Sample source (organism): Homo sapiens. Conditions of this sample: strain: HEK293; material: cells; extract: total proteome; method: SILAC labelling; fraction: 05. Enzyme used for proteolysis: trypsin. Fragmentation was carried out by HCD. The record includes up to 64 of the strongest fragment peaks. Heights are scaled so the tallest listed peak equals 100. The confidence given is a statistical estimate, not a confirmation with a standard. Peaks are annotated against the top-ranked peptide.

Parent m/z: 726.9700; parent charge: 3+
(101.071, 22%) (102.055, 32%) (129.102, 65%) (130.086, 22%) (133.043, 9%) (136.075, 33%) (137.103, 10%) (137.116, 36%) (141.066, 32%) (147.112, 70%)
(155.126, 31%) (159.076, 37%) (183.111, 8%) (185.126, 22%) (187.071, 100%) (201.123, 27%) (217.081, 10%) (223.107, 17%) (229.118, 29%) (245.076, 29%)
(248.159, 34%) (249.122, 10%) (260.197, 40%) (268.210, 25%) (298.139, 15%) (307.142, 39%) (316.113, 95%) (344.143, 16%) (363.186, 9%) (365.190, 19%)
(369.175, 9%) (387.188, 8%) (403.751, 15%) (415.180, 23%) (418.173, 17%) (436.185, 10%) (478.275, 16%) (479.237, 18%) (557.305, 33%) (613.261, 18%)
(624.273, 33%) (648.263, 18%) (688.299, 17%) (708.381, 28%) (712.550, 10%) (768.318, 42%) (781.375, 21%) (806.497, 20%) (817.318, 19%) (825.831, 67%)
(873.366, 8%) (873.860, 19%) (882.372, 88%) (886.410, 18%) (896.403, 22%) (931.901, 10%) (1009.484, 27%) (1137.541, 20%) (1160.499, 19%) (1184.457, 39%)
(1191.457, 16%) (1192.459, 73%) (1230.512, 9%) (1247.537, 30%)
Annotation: 101.071: imm Q | 102.055: imm E | 129.102: y1-H2O | 130.086: y1-NH3 | 133.043: imm C(cam) | 147.112: y1 | 159.076: a2 | 187.071: b2 | 201.123: internal EV-CO | 217.081: internal DE-CO | 229.118: internal EV | 245.076: internal DE | 307.142: y2 | 316.113: b3 | 344.143: internal DEV | 387.188: a4 | 415.180: b4 | 418.173: y3-H2O | 436.185: y3 | 624.273: y10++ | 648.263: y5 | 688.299: y11++ | 768.318: y12++ | 817.318: y13-NH3++ | 825.831: y13++ | 873.366: y14-H2O++ | 873.860: y14-NH3++ | 882.372: y14++ | 931.901: y15++ | 1160.499: y9 | 1230.512: y10-NH3 | 1247.537: y10
Suggested sequence: ADEVLDC[Carbamidomethyl]QSNQNRPDEC[Carbamidomethyl]K with an M+1 precursor
Chance of being right: 0.90
Organism: Homo sapiens
Precursor neutral mass: 2177.888 Da (M+1 peak)
Order not fixed by the main ion series: A1-D2, N10-R13, P14-D15